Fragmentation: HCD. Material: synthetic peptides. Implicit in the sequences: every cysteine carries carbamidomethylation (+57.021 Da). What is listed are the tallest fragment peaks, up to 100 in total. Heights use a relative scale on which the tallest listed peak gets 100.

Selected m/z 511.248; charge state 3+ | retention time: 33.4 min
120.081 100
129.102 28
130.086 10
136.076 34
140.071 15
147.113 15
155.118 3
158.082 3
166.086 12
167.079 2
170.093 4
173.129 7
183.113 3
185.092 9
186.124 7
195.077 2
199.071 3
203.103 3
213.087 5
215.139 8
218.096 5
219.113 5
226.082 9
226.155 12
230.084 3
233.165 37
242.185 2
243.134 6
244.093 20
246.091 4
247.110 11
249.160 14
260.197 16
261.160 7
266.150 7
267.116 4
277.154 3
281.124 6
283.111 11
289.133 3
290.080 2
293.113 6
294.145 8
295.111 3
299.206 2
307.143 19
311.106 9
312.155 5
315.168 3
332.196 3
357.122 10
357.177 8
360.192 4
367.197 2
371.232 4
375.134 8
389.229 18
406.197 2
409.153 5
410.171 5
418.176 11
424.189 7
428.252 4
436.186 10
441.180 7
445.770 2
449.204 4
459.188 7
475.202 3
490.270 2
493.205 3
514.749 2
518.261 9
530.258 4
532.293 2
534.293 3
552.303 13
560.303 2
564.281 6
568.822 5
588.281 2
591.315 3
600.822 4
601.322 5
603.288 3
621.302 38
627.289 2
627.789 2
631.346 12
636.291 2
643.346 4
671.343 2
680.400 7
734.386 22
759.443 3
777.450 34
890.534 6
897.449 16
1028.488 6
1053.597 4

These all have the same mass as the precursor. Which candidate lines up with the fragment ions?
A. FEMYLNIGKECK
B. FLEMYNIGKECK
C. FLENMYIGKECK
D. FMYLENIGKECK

Answer: C

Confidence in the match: 0.99
Explained peaks:
- 120.081: immonium F
- 621.302: y5
- 233.165: a2
- 136.076: immonium Y
- 129.102: y1-H2O
- 734.386: y6
- 307.143: y2
- 897.449: y7
- 147.113: y1
- 418.176: y3-H2O
- 130.086: y1-NH3
- 357.122: int(ENM-H2O)
- 436.186: y3
- 375.134: int(ENM)
- 357.177: int(LEN)
- 261.160: b2
- 564.281: y4
- 1028.488: y8
- 409.153: int(NMY)
- 428.252: int(IGKE)
- 289.133: y2-H2O
- 603.288: y5-H2O
- 315.168: int(GKE)
- 514.749: y8^2
- 627.789: y10-H2O^2 M+1
- 636.291: y10^2
- 627.289: y10-H2O^2
- 299.206: int(IGK)